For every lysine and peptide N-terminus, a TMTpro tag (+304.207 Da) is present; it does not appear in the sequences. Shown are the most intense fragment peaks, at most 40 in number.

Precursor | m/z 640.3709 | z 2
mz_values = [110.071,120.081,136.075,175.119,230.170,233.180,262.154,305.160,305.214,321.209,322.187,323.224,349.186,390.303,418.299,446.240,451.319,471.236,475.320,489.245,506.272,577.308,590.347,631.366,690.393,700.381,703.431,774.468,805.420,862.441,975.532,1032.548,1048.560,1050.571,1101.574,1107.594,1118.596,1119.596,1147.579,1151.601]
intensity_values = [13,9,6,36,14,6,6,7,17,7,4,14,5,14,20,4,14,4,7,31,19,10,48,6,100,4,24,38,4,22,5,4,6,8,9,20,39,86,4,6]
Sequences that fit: {"LGDLAPSFR": 0.99}
Mods: only the fixed ones; Calculated mass: 1278.7257 Da; Precursor error: +1.2 ppm; Explained intensity: 59%; Cleavages seen: 7 of 8; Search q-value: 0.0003; Protein: Perilipin-4 (Plin4, O88492); Location: 1228-1236; Organism: Mus musculus
Fragment ions:
  175.119 y1
  322.187 y2
  506.272 y4
  577.308 y5
  690.393 y6
  805.420 y7
  862.441 y8
  418.299 b1
  475.320 b2
  590.347 b3
  703.431 b4
  774.468 b5
  305.160 y2-17
  489.245 y4-17
  390.303 a1
  631.366 parent-18^2+
  120.081 immonium F
  305.214 cleaved tag

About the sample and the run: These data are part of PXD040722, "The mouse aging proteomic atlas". The sample originates from Mus musculus. Sample details: strain: C57BL/6J; genotype: wild type; mixed in run: ages 6, 15, 24 and 30 months. Proteins were proteolysed with trypsin. Spectrometer: Orbitrap Fusion Lumos.